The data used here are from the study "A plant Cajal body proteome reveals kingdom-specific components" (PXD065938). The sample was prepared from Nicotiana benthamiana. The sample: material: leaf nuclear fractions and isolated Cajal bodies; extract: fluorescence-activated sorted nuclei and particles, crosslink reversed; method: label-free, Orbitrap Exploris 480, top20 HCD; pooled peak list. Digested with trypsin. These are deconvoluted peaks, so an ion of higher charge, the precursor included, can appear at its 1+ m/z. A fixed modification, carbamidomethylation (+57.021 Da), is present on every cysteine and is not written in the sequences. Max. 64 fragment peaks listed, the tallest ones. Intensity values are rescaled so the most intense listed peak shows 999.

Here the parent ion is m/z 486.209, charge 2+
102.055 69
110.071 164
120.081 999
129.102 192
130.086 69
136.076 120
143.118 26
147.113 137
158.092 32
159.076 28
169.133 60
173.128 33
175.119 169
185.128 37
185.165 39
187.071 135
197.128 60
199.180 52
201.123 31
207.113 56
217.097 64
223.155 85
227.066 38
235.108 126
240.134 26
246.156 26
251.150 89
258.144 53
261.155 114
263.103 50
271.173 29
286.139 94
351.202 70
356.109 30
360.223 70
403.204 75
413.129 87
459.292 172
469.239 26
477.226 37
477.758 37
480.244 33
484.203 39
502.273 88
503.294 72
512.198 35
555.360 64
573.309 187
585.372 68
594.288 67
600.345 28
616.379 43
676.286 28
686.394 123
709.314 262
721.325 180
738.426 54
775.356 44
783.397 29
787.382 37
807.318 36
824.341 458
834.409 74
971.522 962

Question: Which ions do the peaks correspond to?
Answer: 147.113 [y1], 351.202 [y3], 480.244 [y4], 594.288 [y5], 709.314 [y6], 824.341 [y7], 263.103 [b2], 129.102 [y1-H2O], 130.086 [y1-NH3], 807.318 [y7-NH3], 235.108 [a2], 102.055 [immonium E], 120.081 [immonium F]

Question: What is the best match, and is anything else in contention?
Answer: FDDNEGFK
Conf.: near certain

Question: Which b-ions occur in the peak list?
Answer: b2.

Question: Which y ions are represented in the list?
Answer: y1, y3, y4, y5, y6 and y7.

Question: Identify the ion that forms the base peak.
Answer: The signal at m/z 120.081 corresponds to immonium F, namely the immonium ion of phenylalanine.

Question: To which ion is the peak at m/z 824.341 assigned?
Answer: m/z: 824.341 | Ion: y7 | Description: the last 7 residues (DDNEGFK), charge 1+